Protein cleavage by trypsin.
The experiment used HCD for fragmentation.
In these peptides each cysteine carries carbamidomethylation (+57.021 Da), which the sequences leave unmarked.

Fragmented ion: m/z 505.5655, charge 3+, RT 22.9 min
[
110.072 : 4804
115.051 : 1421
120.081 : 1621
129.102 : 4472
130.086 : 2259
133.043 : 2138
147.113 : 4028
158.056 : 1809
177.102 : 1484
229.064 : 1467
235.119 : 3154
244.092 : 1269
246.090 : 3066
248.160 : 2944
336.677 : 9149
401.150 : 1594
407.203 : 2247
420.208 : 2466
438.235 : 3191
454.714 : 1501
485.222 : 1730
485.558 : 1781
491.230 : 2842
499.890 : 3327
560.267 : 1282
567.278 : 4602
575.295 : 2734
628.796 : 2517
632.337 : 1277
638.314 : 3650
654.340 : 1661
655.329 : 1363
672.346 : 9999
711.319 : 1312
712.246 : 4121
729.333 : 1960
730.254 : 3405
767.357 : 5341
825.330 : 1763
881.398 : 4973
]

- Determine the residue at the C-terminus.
  Lysine (K)

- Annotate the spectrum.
  y1+ +K = 147.11, y3+ +YQ = 438.24, y4+ +H = 575.30, y5+ +P = 672.35, y5++ = 336.68, y9++ = 560.27, y10++ +H = 628.80, b1+ +(carb)-N = 158.06, b6+ = 730.25, y1-H2O+ = 129.10, y1-NH3+ = 130.09, b6-H2O+ = 712.25, b7-H2O+ = 825.33, parent-NH3+++ = 499.89, int PH = 235.12, imm(H) = 110.07, imm(C(cam)) = 133.04

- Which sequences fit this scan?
  - (carb)-NTHCSSLPHYQK [secure, 99%]

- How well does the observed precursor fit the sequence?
  The m/z calculates to 505.5650, so the error is +1.0 ppm.

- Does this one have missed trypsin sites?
  None.

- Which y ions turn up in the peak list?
  y1, y3, y4, y5, y9 and y10.

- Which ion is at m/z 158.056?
  mz=158.056; ion=b1+; description=the first residue (N), charge 1+